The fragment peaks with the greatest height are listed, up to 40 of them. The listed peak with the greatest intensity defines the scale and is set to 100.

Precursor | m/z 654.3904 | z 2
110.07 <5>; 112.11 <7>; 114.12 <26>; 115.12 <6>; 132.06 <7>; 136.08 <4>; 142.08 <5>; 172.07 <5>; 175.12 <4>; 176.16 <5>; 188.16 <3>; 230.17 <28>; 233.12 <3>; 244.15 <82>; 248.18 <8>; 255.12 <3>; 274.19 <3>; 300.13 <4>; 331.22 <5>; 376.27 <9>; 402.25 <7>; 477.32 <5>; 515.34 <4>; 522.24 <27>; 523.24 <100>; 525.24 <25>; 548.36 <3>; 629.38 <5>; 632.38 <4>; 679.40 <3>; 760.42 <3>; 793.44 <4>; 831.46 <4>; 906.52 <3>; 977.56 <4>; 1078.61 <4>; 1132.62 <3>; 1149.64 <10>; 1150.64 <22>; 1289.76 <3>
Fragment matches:
intact tag: 230.17
b1: 331.22
y1: 376.27
b2: 402.25
y2: 477.32
b3: 515.34
y3: 548.36
b4: 629.38
y4: 679.40
b5: 760.42
y5: 793.44
b6: 831.46
y6: 906.52
y7: 977.56
Putative peptide: (+229.16)-TALNMATK(+229.16)
Match confidence: strong
Lower-ranked matches: none found
Backbone bonds with an ion: 7 of 7
Protein: C-factor (NEMVEDRAFT_v1g95288, A7RW42)
Measured neutral mass: 1306.766 Da

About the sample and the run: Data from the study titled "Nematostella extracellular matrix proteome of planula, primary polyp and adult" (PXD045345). Species sampled: Nematostella vectensis. Experimental condition: material: decellularized mesoglea (extracellular matrix). Proteins were cut into peptides with trypsin. These spectra were measured on Q Exactive.